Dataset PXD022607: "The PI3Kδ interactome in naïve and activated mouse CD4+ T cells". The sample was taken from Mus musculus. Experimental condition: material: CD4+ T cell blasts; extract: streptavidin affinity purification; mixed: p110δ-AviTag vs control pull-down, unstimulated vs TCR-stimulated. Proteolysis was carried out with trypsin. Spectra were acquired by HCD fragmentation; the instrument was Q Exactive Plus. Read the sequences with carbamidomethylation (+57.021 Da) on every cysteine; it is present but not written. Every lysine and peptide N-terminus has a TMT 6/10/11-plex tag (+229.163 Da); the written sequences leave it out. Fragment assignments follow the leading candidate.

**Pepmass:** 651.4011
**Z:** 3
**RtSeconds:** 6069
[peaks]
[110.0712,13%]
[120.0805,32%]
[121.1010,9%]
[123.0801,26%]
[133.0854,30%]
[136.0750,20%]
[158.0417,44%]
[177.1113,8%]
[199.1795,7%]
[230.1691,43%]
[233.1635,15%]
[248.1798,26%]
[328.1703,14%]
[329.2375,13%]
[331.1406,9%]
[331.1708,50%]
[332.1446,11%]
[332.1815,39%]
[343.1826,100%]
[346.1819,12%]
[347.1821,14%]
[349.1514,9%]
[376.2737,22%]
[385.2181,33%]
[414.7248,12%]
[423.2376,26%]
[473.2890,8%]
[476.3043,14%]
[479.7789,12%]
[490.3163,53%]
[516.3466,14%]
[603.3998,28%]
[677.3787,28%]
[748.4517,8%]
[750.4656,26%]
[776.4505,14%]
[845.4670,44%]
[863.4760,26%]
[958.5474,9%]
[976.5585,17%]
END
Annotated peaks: 120.0805 Imm-F, 230.1691 intact tag, 329.2375 b1, 331.1406 int FSN-H2O, 349.1514 int FSN, 376.2737 y1, 473.2890 y2-NH3, 476.3043 b2, 490.3163 y2, 603.3998 y3, 677.3787 b4, 748.4517 a5, 750.4656 y4, 776.4505 b5, 845.4670 b6-H2O, 863.4760 b6, 958.5474 b7-H2O, 976.5585 b7
Proposed peptides:
#1 VFSNVSIILFLNK - 99%
Elemental formula: C88[13C]8H156N18[15N]2O22
Precursor mass error: -5.0 ppm
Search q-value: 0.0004
Protein: Guanine nucleotide-binding protein subunit alpha-13 (Gna13, P27601)
Location: 280-292
Protein's organism: Mus musculus
Measured neutral mass: 1951.181 Da